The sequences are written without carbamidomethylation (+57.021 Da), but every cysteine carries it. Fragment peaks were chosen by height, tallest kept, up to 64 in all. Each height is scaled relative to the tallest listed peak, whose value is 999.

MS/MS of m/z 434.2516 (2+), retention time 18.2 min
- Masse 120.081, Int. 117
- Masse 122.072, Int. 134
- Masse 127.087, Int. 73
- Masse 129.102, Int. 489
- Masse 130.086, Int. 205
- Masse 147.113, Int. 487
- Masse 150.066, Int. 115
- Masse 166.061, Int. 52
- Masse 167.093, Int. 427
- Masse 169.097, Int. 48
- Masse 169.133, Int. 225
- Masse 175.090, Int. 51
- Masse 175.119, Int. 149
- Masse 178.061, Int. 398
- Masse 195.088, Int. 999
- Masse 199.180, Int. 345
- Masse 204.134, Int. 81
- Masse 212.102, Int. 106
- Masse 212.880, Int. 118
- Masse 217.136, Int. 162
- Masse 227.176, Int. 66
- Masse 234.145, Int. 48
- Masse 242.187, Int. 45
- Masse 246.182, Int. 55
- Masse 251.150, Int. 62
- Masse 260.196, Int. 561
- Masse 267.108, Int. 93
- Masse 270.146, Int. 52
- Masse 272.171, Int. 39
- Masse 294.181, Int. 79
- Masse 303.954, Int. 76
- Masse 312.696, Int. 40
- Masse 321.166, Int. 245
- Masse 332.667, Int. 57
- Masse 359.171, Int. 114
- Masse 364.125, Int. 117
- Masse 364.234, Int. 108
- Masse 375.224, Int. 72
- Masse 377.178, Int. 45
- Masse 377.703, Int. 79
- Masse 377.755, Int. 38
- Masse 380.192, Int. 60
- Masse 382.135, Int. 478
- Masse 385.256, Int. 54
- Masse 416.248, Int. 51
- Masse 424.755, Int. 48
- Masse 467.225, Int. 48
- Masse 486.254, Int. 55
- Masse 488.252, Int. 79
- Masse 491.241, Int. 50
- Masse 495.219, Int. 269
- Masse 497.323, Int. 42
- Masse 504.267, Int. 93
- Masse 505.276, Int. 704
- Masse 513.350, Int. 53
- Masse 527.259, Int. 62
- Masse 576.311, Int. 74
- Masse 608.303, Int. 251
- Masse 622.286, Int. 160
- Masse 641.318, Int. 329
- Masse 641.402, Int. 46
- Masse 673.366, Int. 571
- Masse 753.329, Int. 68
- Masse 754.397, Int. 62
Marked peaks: 147.113 is y1, 260.196 is y2, 375.224 is y3, 504.267 is y4, 251.150 is b2, 364.234 is b3, 608.303 is b5, 129.102 is y1-H2O, 130.086 is y1-NH3, 242.187 is y2-H2O, 486.254 is y4-H2O
Putative IDs:
1. HLIEDLK	0.95
Theoretical neutral mass: 866.4862 Da | Mass error: +2.9 ppm | Matched intensity: 23% | Bond coverage: 5 of 6 | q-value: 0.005 | Source protein: Centlein (CNTLN, Q9NXG0) | Position in protein: 1148-1154 | Taxon: Homo sapiens | Order not shown by the fragments: H1-L2

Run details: This one is from Homo sapiens. Sample conditions: strain: RD cell line; EV-A71 strain H; material: cells; medium: DMEM with 2% FBS; treatment: EV-A71 infection + Pien Tze Huang; dose: 20 µg/mL Pien Tze Huang; MOI 0.01; time: 24 h. Proteolysis was carried out with trypsin. Recorded with HCD fragmentation (instrument: Q Exactive HF).